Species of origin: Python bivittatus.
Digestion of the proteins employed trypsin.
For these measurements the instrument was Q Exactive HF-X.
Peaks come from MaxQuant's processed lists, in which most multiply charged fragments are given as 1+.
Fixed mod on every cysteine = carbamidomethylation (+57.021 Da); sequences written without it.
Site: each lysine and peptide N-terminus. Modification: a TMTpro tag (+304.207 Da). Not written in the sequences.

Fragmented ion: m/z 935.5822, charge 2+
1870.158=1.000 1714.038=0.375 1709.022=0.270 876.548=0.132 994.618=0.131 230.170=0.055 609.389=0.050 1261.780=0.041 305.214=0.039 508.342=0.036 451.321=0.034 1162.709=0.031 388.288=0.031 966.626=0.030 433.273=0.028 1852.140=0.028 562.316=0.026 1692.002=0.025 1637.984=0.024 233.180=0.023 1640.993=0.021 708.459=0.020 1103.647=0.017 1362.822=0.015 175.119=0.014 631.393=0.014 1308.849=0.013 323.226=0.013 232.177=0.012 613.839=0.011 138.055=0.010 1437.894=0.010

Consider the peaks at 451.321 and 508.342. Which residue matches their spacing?
Difference 57.021, in line with glycine (G) (residue mass 57.021).

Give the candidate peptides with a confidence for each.
QEKPAVTGK
Certainty: almost certain

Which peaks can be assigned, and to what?
p (1870.158), y6 (876.548), b3 (994.618), y3 (609.389), b6 (1261.780), cleaved tag (305.214), y2 (508.342), y1 (451.321), b5 (1162.709), a3 (966.626), b1 (433.273), b2 (562.316), y4 (708.459), b7 (1362.822), b6 2+ (631.393), y7 (1308.849), y8 (1437.894)

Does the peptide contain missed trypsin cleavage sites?
Count: 0.